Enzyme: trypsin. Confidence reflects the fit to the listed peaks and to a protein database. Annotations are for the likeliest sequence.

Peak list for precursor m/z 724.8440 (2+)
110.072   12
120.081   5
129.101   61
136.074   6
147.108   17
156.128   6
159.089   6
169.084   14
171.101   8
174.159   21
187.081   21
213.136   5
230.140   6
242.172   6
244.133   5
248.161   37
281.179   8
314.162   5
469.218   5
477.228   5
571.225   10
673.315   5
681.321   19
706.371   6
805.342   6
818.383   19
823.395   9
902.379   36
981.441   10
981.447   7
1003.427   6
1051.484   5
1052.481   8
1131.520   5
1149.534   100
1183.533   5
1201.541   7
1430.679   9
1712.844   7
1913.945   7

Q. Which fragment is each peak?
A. 110.072 is immonium H; 120.081 is immonium F; 136.074 is immonium Y; 248.161 is y2; 469.218 is internal PAYH; 477.228 is y5; 673.315 is internal PAYHGF; 681.321 is y7; 818.383 is y8; 981.441 is y9; 1052.481 is y10; 1131.520 is y11-H2O; 1149.534 is y11; 1201.541 is b12

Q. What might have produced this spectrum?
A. EGIPAYHGFGGN[Deamidated]TK (prob. 0.99)

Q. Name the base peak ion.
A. m/z 1149.534 represents y11, namely the last 11 residues (PAYHGFGGNTK), charge 1+.

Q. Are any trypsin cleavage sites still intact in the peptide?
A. No missed sites.

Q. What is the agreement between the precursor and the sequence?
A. Against the calculated m/z of 724.8439, the error is +0.2 ppm.

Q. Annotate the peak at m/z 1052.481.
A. m/z 1052.481 corresponds to y10, i.e. the last 10 residues (AYHGFGGNTK), charge 1+.